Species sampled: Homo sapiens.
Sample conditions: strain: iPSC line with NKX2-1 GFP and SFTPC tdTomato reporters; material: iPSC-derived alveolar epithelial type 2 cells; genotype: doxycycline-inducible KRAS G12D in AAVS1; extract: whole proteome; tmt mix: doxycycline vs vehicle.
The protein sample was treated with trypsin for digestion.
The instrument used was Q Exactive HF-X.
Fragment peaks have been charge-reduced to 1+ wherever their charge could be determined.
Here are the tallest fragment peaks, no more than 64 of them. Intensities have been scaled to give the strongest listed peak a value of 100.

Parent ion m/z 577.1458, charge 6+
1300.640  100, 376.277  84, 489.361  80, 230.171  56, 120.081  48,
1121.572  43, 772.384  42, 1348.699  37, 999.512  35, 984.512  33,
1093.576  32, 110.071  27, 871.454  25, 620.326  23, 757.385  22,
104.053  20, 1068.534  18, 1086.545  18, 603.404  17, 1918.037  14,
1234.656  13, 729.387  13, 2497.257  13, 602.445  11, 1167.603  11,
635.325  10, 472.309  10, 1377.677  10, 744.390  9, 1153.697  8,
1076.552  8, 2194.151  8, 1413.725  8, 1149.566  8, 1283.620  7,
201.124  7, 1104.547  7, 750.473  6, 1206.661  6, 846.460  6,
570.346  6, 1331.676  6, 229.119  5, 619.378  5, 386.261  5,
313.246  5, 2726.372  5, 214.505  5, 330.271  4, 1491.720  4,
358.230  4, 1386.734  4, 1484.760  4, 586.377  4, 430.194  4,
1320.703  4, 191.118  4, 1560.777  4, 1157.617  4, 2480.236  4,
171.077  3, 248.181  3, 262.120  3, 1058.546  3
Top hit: [+229.1629]-QFDHLNHLNPDK[+229.1629]FESTDLDMLIK[+229.1629]
Reliability: confident
Close rivals: nothing close
Chemical formula: C147[13C]12H248N35[15N]3O45S; Mass error: -0.3 ppm; Intensity explained: 64%; Protein: Nucleobindin-2 (NUCB2, P80303); Location: 138-160; Species: Homo sapiens; Neutral mass: 3456.831 Da
Explained peaks:
y1	376.277
y2	489.361
whole tag	230.171
immonium F	120.081
b7	1121.572
b11-NH3++	772.384
b9	1348.699
b6	984.512
a7	1093.576
immonium H	110.071
b3	620.326
b4	757.385
immonium M	104.053
b12	1918.037
b8	1234.656
a4	729.387
b17	2497.257
y3	602.445
b14	2194.151
internal DL-CO	201.124
b7-NH3	1104.547
a8	1206.661
internal PDK[+229.1629]FE	846.460
internal PDK[+229.1629]	570.346
b9-NH3	1331.676
internal DL	229.119
b1	358.230
a9	1320.703
b11	1560.777
b17-NH3	2480.236